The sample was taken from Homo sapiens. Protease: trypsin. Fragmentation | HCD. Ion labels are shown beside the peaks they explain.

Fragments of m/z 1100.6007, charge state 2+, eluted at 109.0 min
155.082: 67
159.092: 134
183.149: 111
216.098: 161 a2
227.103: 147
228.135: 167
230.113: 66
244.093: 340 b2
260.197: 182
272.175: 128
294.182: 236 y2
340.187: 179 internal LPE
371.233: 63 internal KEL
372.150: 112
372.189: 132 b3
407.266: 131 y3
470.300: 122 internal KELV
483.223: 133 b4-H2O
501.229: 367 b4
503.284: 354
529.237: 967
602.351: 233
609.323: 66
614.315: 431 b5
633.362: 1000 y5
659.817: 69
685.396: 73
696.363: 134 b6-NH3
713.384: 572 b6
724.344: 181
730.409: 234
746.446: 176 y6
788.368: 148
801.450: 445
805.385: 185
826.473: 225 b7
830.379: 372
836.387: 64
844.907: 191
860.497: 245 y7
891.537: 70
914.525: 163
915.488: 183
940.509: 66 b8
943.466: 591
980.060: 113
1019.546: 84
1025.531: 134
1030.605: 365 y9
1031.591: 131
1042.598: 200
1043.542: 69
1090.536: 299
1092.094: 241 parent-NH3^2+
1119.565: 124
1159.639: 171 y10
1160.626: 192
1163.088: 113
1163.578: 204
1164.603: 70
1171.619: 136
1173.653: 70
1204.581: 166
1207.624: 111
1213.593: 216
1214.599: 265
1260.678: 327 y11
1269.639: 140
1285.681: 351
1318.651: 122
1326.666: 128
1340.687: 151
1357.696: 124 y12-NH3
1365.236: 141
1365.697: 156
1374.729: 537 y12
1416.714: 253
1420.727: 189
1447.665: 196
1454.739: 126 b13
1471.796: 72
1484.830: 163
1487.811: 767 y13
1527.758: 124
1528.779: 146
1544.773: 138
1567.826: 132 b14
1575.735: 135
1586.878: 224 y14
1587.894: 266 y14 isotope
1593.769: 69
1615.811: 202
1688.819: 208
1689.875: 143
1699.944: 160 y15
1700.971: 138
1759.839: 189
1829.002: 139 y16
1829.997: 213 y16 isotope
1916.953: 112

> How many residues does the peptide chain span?
The peptide has 19 residues.

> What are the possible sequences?
NEKELVLNTEGINLPELFK, probability 0.99

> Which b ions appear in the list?
b2, b3, b4, b5, b6, b7, b8, b13 and b14.

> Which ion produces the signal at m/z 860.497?
The peak at m/z 860.497 is the ion y7, which here means the last 7 residues (NLPELFK), charge 1+.

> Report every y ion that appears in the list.
y2, y3, y5, y6, y7, y9, y10, y11, y12, y13, y14, y15 and y16.

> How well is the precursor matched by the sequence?
Calculation gives m/z 1100.5966, hence an error of +3.7 ppm.